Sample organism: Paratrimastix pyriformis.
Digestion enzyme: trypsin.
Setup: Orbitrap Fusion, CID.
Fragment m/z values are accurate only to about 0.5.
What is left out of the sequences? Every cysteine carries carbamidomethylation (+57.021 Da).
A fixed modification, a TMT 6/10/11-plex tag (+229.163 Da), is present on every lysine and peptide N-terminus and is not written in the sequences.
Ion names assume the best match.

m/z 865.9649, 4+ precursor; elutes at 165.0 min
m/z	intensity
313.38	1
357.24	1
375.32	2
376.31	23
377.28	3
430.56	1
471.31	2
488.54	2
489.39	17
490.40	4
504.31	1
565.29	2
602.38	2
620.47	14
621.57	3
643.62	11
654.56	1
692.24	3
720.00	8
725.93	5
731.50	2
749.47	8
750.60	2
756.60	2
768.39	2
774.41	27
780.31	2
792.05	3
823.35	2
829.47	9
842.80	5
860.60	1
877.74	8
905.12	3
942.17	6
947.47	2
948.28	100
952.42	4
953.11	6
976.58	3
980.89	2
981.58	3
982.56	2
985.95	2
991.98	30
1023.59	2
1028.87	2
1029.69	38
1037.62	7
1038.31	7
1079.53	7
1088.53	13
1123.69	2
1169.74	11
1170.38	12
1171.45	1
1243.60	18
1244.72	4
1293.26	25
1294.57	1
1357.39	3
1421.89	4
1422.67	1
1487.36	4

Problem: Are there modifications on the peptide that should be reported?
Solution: No, there is none to report.

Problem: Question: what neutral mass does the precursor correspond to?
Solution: 3459.830 Da, from (m/z − 1.00728) × 4.

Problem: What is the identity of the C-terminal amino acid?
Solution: Lysine, written K.

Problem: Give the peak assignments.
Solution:
376.31 y1
377.28 y1 isotope
489.39 y2
490.40 y2 isotope
602.38 y3-H2O
620.47 y3
621.57 y3 isotope
643.62 b10++
749.47 y4
750.60 y4 isotope
792.05 b13++
952.42 b16++
976.58 y6
1037.62 b18++
1088.53 y17++ or b19++
1123.69 y7
1169.74 b20++
1243.60 b21++

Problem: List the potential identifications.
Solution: {"GQTWGGSLIRPEATGYGLTYFVQEMLK": "99%"}

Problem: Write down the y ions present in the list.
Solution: y1, y2, y3, y4, y6 and y7.